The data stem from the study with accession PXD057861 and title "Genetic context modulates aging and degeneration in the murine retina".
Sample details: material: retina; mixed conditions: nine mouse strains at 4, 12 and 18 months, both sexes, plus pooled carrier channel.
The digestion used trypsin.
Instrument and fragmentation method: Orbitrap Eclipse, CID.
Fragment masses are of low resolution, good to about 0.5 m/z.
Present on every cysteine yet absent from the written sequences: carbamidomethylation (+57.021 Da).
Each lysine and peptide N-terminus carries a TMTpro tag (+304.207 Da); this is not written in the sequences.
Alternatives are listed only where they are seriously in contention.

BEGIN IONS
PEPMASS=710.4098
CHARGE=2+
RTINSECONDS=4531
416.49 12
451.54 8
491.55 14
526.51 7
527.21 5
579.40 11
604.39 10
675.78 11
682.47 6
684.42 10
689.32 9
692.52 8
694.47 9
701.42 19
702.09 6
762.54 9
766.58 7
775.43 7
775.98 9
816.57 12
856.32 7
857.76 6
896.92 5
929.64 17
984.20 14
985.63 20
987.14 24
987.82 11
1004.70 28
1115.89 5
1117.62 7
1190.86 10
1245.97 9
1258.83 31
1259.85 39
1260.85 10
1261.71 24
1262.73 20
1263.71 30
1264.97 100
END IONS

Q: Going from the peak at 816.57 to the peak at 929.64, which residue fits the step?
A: For a gap of 113.07, the match is leucine or isoleucine (L/I), with residue mass 113.08.

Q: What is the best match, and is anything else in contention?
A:
#1 GELASLELQR - firm, 99%

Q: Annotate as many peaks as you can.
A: y3 = 416.49 | y7 = 816.57 | y8 = 929.64 | b2 = 491.55 | b3 = 604.39 | b5 = 762.54 | b7 = 1004.70 | b8 = 1117.62 | b9 = 1245.97 | b6-H2O = 857.76 | p-H2O++ = 701.42

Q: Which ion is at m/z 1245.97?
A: m/z 1245.97, ion b9, the first 9 residues (GELASLELQ), charge 1+.

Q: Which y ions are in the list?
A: y3, y7 and y8.

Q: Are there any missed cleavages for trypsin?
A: Missed cleavages: none.